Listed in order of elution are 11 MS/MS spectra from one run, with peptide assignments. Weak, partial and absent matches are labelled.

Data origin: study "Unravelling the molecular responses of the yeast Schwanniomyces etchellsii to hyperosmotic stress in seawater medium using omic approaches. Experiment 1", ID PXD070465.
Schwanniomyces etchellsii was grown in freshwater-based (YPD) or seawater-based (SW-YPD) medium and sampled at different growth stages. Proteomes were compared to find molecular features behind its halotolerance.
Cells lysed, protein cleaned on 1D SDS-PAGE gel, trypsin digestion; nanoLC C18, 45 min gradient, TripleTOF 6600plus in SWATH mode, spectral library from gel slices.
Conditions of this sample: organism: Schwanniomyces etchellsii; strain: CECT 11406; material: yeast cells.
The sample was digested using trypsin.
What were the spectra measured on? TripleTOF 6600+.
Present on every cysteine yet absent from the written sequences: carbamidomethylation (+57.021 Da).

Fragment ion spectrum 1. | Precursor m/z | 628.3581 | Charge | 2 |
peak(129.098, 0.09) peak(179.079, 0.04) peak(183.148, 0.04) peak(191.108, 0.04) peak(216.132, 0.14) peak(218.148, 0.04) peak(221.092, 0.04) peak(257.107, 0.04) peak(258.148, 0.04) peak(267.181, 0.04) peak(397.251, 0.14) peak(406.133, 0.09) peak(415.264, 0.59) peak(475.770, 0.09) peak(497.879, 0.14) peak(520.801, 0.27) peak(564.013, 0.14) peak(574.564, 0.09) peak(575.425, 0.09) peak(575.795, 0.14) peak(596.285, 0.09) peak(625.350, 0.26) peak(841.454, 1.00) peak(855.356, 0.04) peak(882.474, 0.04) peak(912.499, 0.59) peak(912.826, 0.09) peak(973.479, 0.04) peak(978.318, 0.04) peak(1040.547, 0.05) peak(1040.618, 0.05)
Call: SKKAPAGLEQAR (high)
Formula: C53H94N18O17
Monoisotopic mass: 1254.7044 Da
Cleavages seen: 3 of 11
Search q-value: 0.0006
Assignments: b2 at 216.13, b4-H2O at 397.25, b4 at 415.26, y10^2 at 520.80, y8 at 841.45, y9 at 912.50

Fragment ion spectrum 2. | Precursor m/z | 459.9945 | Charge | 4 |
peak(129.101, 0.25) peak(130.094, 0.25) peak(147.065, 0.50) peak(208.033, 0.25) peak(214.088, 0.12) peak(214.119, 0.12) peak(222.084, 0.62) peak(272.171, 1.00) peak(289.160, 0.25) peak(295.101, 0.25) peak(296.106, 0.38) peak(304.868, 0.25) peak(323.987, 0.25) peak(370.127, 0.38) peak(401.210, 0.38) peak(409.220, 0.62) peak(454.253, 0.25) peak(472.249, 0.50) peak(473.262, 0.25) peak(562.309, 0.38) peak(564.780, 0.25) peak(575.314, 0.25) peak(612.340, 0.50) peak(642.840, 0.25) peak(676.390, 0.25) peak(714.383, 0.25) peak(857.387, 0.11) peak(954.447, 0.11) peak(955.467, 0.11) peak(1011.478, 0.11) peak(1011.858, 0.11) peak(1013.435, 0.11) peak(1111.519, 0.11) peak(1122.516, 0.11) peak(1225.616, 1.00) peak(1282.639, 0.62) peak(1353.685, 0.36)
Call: IKGQGAGPGNKDIEAEPR (high)
Formula: C77H129N25O27
Monoisotopic mass: 1835.9490 Da
Cleavages seen: 8 of 17
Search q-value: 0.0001
Assignments: y2 at 272.17, y3 at 401.21, y4 at 472.25, y10^2 at 564.78, b7 at 612.34, y6 at 714.38, y10-NH3 at 1111.52, y11 at 1225.62, y12 at 1282.64, y13 at 1353.69

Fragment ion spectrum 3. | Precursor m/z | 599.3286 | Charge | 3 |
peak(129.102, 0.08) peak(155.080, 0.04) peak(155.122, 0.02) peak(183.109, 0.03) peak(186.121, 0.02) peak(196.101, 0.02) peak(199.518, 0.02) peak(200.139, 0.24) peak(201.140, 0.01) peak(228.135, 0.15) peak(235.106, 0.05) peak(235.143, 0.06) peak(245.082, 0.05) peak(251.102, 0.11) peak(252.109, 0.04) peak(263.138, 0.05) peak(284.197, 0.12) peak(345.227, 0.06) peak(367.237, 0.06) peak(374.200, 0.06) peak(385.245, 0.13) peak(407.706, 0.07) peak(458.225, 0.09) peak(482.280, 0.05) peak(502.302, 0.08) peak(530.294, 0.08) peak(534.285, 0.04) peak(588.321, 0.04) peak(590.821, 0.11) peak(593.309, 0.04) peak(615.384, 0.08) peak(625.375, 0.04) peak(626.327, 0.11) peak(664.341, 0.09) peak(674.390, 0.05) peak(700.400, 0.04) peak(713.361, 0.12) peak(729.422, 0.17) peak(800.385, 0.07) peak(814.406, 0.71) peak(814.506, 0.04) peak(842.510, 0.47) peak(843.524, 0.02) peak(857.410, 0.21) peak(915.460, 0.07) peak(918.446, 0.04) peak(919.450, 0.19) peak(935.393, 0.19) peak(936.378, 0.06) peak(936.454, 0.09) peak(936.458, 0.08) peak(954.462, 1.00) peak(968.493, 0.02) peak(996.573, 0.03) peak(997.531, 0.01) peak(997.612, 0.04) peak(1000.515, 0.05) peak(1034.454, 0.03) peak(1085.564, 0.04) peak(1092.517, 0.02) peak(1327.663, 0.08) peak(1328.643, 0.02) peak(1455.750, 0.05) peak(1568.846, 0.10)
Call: NILKPYLPGSSGSPHTK (very high)
Formula: C81H130N22O24
Monoisotopic mass: 1794.9628 Da
Cleavages seen: 10 of 16
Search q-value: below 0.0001
Assignments: y1-H2O at 129.10, PG internal at 155.08, a2 at 200.14, b2 at 228.14, y4 at 482.28, LKPY internal at 502.30, y11^2 at 534.29, y6 at 626.33, y13^2 at 664.34, y7 at 713.36, b6 at 729.42, y8 at 800.39, b7 at 842.51, y9 at 857.41, y10-H2O at 936.45, y10 at 954.46, b9 at 996.57, y13 at 1327.66, y14 at 1455.75, y15 at 1568.85

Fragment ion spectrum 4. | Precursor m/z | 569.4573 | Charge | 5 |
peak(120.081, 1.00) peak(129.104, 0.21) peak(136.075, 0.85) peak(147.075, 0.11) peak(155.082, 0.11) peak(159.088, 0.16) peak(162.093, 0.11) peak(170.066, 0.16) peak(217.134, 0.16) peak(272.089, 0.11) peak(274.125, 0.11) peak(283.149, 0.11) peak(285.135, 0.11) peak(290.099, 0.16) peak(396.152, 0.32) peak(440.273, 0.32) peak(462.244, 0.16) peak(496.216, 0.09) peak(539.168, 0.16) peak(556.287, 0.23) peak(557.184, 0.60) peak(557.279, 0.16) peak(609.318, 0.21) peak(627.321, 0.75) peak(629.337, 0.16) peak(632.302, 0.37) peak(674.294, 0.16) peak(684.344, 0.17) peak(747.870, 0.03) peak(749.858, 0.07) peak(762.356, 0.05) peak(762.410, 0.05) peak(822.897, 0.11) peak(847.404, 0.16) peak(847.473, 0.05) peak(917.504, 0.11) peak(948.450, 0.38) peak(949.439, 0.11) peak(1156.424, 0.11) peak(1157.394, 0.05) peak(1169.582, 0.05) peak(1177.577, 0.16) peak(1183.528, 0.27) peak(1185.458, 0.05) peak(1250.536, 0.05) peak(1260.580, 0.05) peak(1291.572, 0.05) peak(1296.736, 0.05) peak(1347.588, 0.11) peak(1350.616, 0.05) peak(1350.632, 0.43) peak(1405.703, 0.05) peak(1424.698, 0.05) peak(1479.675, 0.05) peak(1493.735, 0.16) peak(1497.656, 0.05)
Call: FHSLAAPGGDDDYFSSDLTYEDHRK (high)
Formula: C125H175N33O44
Monoisotopic mass: 2842.2471 Da
Cleavages seen: 9 of 24
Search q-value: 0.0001
Assignments: imm(F) at 120.08, y1-H2O at 129.10, imm(Y) at 136.08, PG internal at 155.08, SSD-H2O internal at 272.09, b2 at 285.14, SSD internal at 290.10, y3 at 440.27, b5 at 556.29, PGGDDD internal at 557.18, b6-H2O at 609.32, b6 at 627.32, y10^2 at 632.30, y5 at 684.34, y6 at 847.40, y7 at 948.45, y11 at 1350.63, y12-H2O at 1479.68

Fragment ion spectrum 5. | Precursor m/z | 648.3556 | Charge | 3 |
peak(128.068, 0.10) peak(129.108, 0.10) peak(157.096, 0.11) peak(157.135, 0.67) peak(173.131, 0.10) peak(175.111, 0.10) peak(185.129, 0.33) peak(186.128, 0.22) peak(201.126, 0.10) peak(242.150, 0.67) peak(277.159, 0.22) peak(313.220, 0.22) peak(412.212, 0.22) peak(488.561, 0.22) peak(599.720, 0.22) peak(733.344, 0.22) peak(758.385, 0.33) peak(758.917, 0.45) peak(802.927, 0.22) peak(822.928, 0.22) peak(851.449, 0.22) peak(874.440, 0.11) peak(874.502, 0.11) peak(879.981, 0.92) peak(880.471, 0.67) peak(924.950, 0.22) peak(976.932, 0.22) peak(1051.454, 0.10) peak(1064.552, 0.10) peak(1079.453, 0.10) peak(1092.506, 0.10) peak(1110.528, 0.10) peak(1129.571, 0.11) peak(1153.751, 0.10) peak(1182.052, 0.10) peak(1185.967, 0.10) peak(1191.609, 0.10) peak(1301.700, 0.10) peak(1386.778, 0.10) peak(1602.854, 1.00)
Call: ALGVSSQGGGAALKDIEITR (low)
Assignments: GV internal at 157.10, a2 at 157.14, b2 at 185.13, b3 at 242.15, y7 at 874.50, y18^2 at 879.98, y16 at 1602.85

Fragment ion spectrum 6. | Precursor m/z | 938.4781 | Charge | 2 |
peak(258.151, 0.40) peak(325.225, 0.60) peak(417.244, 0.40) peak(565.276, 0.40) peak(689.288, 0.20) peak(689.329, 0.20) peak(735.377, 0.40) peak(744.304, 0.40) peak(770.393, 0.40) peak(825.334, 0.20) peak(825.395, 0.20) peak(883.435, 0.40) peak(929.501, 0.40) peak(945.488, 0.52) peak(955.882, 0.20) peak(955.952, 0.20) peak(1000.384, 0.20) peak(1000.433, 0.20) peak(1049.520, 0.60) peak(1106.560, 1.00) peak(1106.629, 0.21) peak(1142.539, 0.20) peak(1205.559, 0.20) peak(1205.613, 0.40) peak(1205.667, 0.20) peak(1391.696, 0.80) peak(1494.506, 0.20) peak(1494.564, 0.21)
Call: GISINGEVGVDM[+15.9949]ASLQAAK (high)
Formula: C78H134N22O29S
Monoisotopic mass: 1874.9408 Da
Cleavages seen: 5 of 18
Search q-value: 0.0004
Assignments: y4 at 417.24, b8 at 770.39, y10 at 1049.52, y11 at 1106.56, y12 at 1205.61, y14 at 1391.70

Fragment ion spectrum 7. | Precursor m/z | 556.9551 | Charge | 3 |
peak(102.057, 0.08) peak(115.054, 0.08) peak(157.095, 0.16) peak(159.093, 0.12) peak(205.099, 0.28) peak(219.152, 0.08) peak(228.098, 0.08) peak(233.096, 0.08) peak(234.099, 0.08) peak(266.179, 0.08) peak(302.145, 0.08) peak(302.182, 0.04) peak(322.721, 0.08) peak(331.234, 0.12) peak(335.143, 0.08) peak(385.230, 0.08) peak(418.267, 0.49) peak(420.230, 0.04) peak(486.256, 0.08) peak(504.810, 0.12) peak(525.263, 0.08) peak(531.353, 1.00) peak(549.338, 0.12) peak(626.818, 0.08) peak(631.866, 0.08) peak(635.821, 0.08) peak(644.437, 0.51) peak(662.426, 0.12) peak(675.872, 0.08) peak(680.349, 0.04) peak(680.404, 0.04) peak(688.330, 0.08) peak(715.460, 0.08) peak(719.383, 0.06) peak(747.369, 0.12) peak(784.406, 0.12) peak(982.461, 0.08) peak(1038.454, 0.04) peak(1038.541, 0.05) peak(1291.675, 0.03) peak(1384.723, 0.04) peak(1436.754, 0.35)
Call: TMSSEDDKLLFLAAK (high)
Formula: C73H121N17O25S
Monoisotopic mass: 1667.8440 Da
Cleavages seen: 5 of 14
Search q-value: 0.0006
Assignments: imm(E) at 102.06, a2 at 205.10, b2 at 233.10, y5 at 549.34, y11^2 at 631.87, y6 at 662.43, y14^2 at 784.41, y13 at 1436.75

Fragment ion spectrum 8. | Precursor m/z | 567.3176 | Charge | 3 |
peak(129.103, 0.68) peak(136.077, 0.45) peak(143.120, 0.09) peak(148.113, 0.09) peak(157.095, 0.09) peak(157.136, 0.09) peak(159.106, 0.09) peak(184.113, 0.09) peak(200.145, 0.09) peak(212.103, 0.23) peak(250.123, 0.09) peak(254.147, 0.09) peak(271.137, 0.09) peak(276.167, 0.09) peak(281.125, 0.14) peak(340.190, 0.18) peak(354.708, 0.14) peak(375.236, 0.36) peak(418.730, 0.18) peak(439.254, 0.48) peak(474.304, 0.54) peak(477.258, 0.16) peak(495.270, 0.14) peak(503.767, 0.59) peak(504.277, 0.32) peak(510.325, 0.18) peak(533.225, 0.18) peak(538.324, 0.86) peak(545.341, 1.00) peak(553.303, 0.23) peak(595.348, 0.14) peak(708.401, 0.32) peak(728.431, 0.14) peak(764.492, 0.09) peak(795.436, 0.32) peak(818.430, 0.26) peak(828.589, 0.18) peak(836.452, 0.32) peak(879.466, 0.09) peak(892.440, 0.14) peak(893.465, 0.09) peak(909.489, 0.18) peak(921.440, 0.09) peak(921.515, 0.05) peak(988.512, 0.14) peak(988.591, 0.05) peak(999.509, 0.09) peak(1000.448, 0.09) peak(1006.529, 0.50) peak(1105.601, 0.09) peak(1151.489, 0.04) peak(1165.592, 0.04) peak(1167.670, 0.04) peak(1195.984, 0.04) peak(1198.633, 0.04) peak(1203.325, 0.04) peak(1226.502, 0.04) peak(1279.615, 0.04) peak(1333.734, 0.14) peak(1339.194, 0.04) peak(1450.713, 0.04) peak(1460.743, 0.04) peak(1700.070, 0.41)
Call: GVPIEVVPNSYAVVTR (very high)
Formula: C77H126N20O23
Monoisotopic mass: 1698.9305 Da
Cleavages seen: 12 of 15
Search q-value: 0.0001
Assignments: a2 at 129.10, imm(Y) at 136.08, b2 at 157.10, PN internal at 212.10, b3 at 254.15, y2 at 276.17, PIE internal at 340.19, y6^2 at 354.71, y3 at 375.24, VPIE internal at 439.25, y4 at 474.30, y9^2 at 503.77, PIEVV internal at 538.32, y5 at 545.34, y10^2 at 553.30, b6 at 595.35, y6 at 708.40, y7 at 795.44, y8-NH3 at 892.44, y8 at 909.49, y9-H2O at 988.51, y9 at 1006.53, y10 at 1105.60, y12 at 1333.73

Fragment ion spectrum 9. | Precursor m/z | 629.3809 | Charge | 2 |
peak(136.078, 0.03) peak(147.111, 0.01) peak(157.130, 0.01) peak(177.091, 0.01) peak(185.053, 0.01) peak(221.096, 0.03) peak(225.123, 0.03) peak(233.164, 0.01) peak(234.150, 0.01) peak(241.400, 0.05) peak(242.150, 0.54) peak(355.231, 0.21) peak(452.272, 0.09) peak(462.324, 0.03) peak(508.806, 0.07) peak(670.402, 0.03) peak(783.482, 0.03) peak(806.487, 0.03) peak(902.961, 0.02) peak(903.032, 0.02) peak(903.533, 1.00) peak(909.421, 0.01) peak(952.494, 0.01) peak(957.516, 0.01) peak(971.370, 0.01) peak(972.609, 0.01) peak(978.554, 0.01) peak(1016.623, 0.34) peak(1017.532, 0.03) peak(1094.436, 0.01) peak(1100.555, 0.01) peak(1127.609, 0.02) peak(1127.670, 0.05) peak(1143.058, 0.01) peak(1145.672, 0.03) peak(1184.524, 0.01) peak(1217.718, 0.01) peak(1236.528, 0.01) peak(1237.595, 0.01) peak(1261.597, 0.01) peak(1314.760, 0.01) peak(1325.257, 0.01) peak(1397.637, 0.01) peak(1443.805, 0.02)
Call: IQIPLFAQLSK (very high)
Formula: C60H100N14O15
Monoisotopic mass: 1256.7493 Da
Cleavages seen: 5 of 10
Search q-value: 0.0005
Assignments: y1 at 147.11, b2-NH3 at 225.12, b2 at 242.15, b3 at 355.23, y8^2 at 452.27, y9^2 at 508.81, b7 at 783.48, y7 at 806.49, y8 at 903.53, y9 at 1016.62

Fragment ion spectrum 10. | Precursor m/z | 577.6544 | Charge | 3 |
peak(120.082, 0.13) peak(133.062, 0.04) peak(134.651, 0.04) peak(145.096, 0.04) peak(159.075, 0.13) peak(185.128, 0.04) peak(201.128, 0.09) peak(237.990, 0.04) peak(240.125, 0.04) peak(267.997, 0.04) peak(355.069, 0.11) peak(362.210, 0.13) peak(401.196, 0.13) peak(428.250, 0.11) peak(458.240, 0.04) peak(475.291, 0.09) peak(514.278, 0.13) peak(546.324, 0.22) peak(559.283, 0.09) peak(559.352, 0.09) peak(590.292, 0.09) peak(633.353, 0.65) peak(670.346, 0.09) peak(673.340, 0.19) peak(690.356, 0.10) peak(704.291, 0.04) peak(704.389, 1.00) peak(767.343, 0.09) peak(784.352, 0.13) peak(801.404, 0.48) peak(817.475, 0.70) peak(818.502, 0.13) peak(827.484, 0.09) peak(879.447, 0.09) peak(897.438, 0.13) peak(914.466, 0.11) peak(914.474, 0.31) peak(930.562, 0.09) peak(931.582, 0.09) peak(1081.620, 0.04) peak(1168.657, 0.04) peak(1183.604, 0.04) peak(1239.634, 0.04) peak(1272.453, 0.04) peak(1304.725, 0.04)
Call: ISNIMNQLLASAIAGSK (very high)
Formula: C74H131N21O24S
Monoisotopic mass: 1729.9397 Da
Cleavages seen: 10 of 16
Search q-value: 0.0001
Assignments: AS internal at 159.08, LA internal at 185.13, y4 at 362.21, b4 at 428.25, y5 at 475.29, y6 at 546.32, b5 at 559.28, y7 at 633.35, b6 at 673.34, y8 at 704.39, b7-NH3 at 784.35, b7 at 801.40, y9 at 817.48, b8-NH3 at 897.44, b8 at 914.47, y10 at 930.56, b12-NH3 at 1239.63

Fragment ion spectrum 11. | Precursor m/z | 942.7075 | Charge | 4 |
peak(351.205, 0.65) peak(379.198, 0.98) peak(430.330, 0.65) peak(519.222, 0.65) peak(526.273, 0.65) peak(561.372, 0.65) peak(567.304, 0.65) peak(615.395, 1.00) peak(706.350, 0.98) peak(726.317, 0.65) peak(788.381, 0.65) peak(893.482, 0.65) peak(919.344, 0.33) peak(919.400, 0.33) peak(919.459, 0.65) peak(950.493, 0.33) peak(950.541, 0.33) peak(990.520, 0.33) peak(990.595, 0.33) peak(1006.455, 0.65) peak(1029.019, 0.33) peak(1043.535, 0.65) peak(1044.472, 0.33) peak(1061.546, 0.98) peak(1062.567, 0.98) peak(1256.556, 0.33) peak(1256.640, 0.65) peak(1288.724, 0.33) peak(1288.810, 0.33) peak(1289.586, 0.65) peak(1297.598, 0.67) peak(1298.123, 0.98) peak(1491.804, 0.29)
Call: QPAVFYVNAALFDCDGTLVNSTGAISEFWKDFGK (low)
Assignments: y3 at 351.21, b4-NH3 at 379.20, b5-NH3 at 526.27, b6 at 706.35, b8 at 919.46, b9 at 990.52, y19^2 at 1029.02, b10-H2O at 1043.54, b10 at 1061.55, y10 at 1256.64, y23^2 at 1297.60